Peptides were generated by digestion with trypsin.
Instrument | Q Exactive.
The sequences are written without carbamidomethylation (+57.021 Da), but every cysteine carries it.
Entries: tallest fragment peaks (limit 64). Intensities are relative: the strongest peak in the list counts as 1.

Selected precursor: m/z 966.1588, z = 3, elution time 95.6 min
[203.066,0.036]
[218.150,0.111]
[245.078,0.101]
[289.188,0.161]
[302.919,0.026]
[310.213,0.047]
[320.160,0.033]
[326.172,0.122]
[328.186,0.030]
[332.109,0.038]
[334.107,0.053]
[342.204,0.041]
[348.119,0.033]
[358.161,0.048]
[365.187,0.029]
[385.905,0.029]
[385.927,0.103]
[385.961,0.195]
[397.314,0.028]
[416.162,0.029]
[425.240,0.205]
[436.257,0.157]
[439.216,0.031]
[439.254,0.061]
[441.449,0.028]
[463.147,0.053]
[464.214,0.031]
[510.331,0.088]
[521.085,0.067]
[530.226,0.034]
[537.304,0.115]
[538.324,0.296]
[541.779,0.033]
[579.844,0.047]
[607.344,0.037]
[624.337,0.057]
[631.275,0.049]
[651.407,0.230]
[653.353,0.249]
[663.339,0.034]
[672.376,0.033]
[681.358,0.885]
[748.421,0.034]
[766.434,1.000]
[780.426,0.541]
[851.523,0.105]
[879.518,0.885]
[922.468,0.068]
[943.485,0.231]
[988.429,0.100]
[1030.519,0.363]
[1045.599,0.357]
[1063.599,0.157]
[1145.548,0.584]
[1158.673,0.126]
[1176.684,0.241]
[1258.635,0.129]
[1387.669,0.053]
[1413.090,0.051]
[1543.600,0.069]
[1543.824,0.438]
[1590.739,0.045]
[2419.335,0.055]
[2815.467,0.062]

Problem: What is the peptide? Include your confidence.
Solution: LPVEVIDIPSIMSDELDSYVGSTFAAK
How sure: very strong

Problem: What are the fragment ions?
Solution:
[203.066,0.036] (internal-SD)
[218.150,0.111] (y2)
[245.078,0.101] (internal-DE)
[289.188,0.161] (y3)
[302.919,0.026] (?)
[310.213,0.047] (b3)
[320.160,0.033] (internal-YVG)
[326.172,0.122] (internal-PVE)
[328.186,0.030] (internal-VEV)
[332.109,0.038] (internal-SDE)
[334.107,0.053] (internal-MSD)
[342.204,0.041] (internal-EVI)
[348.119,0.033] (?)
[358.161,0.048] (internal-DEL)
[365.187,0.029] (?)
[385.905,0.029] (?)
[385.927,0.103] (?)
[385.961,0.195] (?)
[397.314,0.028] (?)
[416.162,0.029] (?)
[425.240,0.205] (internal-PVEV)
[436.257,0.157] (y4)
[439.216,0.031] (?)
[439.254,0.061] (b4)
[441.449,0.028] (?)
[463.147,0.053] (internal-MSDE)
[464.214,0.031] (?)
[510.331,0.088] (a5)
[521.085,0.067] (?)
[530.226,0.034] (?)
[537.304,0.115] (y5)
[538.324,0.296] (b5)
[541.779,0.033] (?)
[579.844,0.047] (?)
[607.344,0.037] (?)
[624.337,0.057] (y6)
[631.275,0.049] (internal-PSIMSD)
[651.407,0.230] (b6)
[653.353,0.249] (internal-PVEVID)
[663.339,0.034] (y7-H2O)
[672.376,0.033] (?)
[681.358,0.885] (y7)
[748.421,0.034] (b7-H2O)
[766.434,1.000] (b7)
[780.426,0.541] (y8)
[851.523,0.105] (a8)
[879.518,0.885] (b8)
[922.468,0.068] (?)
[943.485,0.231] (y9)
[988.429,0.100] (?)
[1030.519,0.363] (y10)
[1045.599,0.357] (b10-H2O)
[1063.599,0.157] (b10)
[1145.548,0.584] (y11)
[1158.673,0.126] (b11-H2O)
[1176.684,0.241] (b11)
[1258.635,0.129] (y12)
[1387.669,0.053] (y13)
[1413.090,0.051] (?)
[1543.600,0.069] (?)
[1543.824,0.438] (?)
[1590.739,0.045] (?)
[2419.335,0.055] (?)
[2815.467,0.062] (?)

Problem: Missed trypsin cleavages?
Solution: It has none.

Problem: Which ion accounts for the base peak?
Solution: Peak at m/z 766.434, assigned b7: the first 7 residues (LPVEVID), charge 1+.

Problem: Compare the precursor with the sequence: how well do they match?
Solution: The m/z calculates to 966.1561, so the error is +2.8 ppm.

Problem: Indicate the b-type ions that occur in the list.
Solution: b3, b4, b5, b6, b7, b8, b10 and b11.